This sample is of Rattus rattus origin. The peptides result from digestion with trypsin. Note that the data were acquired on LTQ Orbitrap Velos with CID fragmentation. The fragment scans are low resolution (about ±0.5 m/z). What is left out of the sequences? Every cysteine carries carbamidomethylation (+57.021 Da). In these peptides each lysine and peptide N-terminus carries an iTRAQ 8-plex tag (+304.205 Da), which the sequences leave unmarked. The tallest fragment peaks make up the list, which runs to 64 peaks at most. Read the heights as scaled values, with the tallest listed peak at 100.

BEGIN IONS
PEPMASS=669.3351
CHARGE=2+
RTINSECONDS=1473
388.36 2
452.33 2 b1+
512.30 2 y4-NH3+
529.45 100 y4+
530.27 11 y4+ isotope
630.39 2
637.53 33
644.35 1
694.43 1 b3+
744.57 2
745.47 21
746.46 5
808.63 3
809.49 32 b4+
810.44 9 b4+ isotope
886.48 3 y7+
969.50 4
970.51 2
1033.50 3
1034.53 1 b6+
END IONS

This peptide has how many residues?
8 amino acid residues.

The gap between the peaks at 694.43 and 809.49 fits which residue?
Gap 115.06: aspartate (D), residue mass 115.03.

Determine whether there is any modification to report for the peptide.
Yes; oxidation on M1.

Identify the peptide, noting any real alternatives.
  M(+15.99)LEDPQER [secure]

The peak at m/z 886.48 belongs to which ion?
The ion y7+ accounts for m/z 886.48: the last 7 residues (LEDPQER), charge 1+.

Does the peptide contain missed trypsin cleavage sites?
No missed sites.

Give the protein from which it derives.
Probable ATP-dependent RNA helicase DDX23 (Ddx23, A6KC96, Rattus norvegicus), residues 204 to 211 (other genes whose proteins hold it: 1).

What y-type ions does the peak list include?
y4 and y7.